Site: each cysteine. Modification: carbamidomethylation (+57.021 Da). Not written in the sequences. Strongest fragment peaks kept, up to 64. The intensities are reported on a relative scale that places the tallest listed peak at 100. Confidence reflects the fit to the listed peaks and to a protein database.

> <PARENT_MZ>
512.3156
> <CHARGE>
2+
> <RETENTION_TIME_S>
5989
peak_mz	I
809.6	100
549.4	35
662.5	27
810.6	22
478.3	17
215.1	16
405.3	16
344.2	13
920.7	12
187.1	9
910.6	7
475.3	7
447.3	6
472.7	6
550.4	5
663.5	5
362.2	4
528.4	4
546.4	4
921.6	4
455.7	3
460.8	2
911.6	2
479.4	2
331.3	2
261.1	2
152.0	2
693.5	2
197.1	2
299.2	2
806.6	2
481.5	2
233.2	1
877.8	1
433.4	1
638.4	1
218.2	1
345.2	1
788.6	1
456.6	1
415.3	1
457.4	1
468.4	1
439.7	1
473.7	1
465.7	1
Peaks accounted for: 218.2 (y2 +AK), 331.3 (y3 +I), 478.3 (y4 +F), 549.4 (y5 +A), 662.5 (y6 +L), 809.6 (y7 +F), 405.3 (y7(2+)), 910.6 (y8 +T), 215.1 (b2 +LT), 362.2 (b3 +F), 475.3 (b4 +L), 546.4 (b5 +A), 344.2 (b3-H2O), 528.4 (b5-H2O), 187.1 (a2), 479.4 (y4 isotope), 550.4 (y5 isotope), 663.5 (y6 isotope), 810.6 (y7 isotope), 911.6 (y8 isotope)
Putative peptide: LTFLAFIAK
Assignment confidence: near certain, 99%
Could also be: -
Molecular formula: C52H82N10O11
Calculated monoisotopic mass: 1022.6165 Da
Bond coverage: 7 of 8
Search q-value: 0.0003
Species: Mesomycoplasma hyopneumoniae
Residues the ladder does not order: A8-K9

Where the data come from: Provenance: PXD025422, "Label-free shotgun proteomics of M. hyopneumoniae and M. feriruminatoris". Organisms in this study: Mesomycoplasma hyopneumoniae 232 and Mycoplasma feriruminatoris. Conditions of this sample: strain: 232; material: cells; medium: Hayflick medium without glucose with 0.5% sodium pyruvate; time: 48 h growth. Digestion: trypsin. The spectra come from LTQ Orbitrap Velos, and fragmentation was by CID. Expect fragment mass errors of up to 0.5 m/z.